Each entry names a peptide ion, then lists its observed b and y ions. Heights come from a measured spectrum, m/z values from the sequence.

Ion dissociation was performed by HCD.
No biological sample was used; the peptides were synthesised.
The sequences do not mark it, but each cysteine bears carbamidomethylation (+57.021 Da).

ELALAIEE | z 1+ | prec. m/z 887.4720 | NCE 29
    243.134 2800 [b2]
    277.103 1200 [y2]
    314.171 8501 [b3]
    390.187 800 [y3]
    427.255 4299 [b4]
    461.224 700 [y4]
    498.292 10000 [b5]
    574.308 700 [y5]
    611.376 2100 [b6]

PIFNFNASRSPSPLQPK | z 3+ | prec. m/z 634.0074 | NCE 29
    147.113 500 [y1]
    211.144 3501 [b2]
    244.166 5400 [y2]
    358.213 600 [b3]
    372.224 200 [y3]
    427.243 100 [y8++]
    472.255 300 [b4]
    524.272 100 [b9++]
    548.809 200 [y10++]
    567.788 200 [b10++]
    582.361 500 [y5]
    584.328 300 [y11++]
    619.324 300 [b5]
    641.349 900 [y12++]
    659.831 700 [b12++]
    708.357 100 [b13++]
    714.883 1300 [y13++]
    764.899 300 [b14++]
    766.446 300 [y7]
    771.905 2200 [y14++]
    828.928 400 [b15++]
    845.439 10000 [y15++]
    853.478 300 [y8]
    901.981 1899 [y16++]
    1318.654 400 [b12]

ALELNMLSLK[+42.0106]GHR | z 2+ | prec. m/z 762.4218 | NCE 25
    175.119 1500 [y1]
    185.128 3101 [b2]
    312.178 1000 [y2]
    314.171 5000 [b3]
    369.199 3501 [y3]
    427.255 1300 [b4]
    539.305 2700 [y4]
    541.298 1400 [b5]
    549.298 2100 [y9++]
    605.840 5400 [y10++]
    652.389 1899 [y5]
    670.361 7700 [y11++]
    672.339 3000 [b6]
    726.903 1200 [y12++]
    739.421 10000 [y6]
    785.423 1100 [b7]
    852.505 6699 [y7]
    983.545 4299 [y8]
    1097.588 7402 [y9]
    1210.672 2800 [y10]
    1339.715 1300 [y11]
    1349.725 1100 [b12]

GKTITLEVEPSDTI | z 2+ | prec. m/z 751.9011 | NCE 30
    132.102 1000 [y1]
    233.150 2900 [y2]
    287.171 1000 [b3]
    348.177 400 [y3]
    400.255 1700 [b4]
    501.303 1600 [b5]
    532.261 10000 [y5]
    614.387 2800 [b6]
    635.830 500 [b12++]
    661.304 1400 [y6]
    686.354 500 [b13++]
    743.430 2800 [b7]
    842.498 3799 [b8]
    971.541 6201 [b9]
    1270.652 1100 [b12]